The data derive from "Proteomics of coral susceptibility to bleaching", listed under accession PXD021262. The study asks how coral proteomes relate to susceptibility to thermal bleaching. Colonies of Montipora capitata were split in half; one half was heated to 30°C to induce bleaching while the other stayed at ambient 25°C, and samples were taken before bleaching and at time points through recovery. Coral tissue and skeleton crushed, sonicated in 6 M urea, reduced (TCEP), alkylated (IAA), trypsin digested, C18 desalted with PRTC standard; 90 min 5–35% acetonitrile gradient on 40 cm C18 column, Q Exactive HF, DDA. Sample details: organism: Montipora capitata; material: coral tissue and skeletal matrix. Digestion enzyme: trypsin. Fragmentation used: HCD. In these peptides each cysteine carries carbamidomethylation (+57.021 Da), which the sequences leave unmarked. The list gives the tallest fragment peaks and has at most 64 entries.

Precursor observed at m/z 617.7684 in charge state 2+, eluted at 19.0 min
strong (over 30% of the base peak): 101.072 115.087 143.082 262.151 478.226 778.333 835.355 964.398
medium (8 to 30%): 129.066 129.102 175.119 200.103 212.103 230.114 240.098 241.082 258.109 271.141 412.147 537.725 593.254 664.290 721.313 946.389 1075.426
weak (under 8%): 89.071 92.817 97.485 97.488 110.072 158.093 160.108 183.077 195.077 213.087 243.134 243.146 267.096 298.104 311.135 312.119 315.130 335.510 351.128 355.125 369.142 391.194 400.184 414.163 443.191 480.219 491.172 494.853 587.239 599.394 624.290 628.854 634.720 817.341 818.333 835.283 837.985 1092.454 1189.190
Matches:
1. AAQEGGGADSESR (very high)
Theoretical neutral mass: 1233.5222 Da
Intensity explained: 79%
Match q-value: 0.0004
Precursor neutral mass: 1233.522 Da
Labelled peaks: 175.119 y1 +R, 262.151 y2 +S, 391.194 y3 +E, 478.226 y4 +S, 593.254 y5 +D, 664.290 y6 +A, 721.313 y7 +G, 778.333 y8 +G, 835.355 y9 +G, 964.398 y10 +E, 1092.454 y11 +Q, 143.082 b2 +AA, 271.141 b3 +Q, 400.184 b4 +E, 158.093 y1-NH3, 817.341 y9-H2O, 818.333 y9-NH3, 946.389 y10-H2O, 1075.426 y11-NH3, 537.725 y11-H2O(2+), 115.087 a2, 243.146 a3, 129.066 internal GA, 200.103 internal AQ, 230.114 internal QE-CO, 240.098 internal QE-H2O, 258.109 internal QE, 315.130 internal QEG, 101.072 imm(Q)